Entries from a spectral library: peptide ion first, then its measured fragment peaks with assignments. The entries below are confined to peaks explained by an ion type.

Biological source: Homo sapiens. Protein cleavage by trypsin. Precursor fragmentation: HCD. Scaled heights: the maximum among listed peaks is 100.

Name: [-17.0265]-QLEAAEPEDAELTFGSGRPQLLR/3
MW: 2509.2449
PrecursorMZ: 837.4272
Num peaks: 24
175.120 4 y1
197.129 8 a2
201.088 16 int. EA
225.124 12 b2
272.125 5 int. EAA
326.173 4 a3
354.167 39 b3
397.209 4 a4
407.195 4 b4-H2O
425.205 51 b4
454.778 4 y8-H2O 2+
496.243 18 b5
616.350 4 y11 2+
672.896 5 y12 2+
772.932 13 y14 2+
830.449 5 y15 2+
830.952 7 y15 2+ 13C
894.971 3 y16 2+
908.551 10 y8-H2O
934.489 16 y17-H2O 2+
943.497 100 y17 2+
999.014 10 y18-H2O 2+
1008.019 20 y18 2+
1043.536 16 y19 2+
Match probability: 99%